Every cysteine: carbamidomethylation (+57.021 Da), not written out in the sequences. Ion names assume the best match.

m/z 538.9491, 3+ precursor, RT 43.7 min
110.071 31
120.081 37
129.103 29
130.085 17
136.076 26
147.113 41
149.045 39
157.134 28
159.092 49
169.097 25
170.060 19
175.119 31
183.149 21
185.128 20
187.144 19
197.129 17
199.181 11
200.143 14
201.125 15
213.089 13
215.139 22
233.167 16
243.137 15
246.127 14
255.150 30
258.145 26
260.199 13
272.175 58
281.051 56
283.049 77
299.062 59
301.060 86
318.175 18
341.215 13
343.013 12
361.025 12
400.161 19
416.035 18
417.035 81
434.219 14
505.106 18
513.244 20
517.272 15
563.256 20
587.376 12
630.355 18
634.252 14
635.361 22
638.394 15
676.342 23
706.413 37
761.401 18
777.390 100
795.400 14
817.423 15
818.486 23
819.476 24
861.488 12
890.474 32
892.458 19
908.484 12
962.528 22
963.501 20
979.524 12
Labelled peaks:
147.113	y1 +K
587.376	y5
400.161	b3 +FHD
513.244	b4 +I
129.103	y1-H2O
130.085	y1-NH3
676.342	b12-H2O(2+)
110.071	immonium H
120.081	immonium F
Candidates:
  FHDIISDAEIEVVK (confidence 0.90)
Modified residues: none | Chemical formula: C73H115N17O24 | Calculated monoisotopic mass: 1613.8301 Da | Intensity explained: 13% | Backbone bonds with an ion: 4 of 13 | Protein match: Prolyl 4-hydroxylase subunit alpha-1 (P4HA1, Q1RMU3) | Position in protein: 340-353
Probable co-eluting peptide: WLTLEVCR (2+), giving y1 175.119, y3 434.219, y4 563.256, y6 777.390, y7 890.474

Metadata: Origin (species): Bos taurus. Sample details: strain: Holstein; material: rumen epithelium. Protein digestion was performed with trypsin. The instrument was Q Exactive HF, and the fragmentation method was HCD.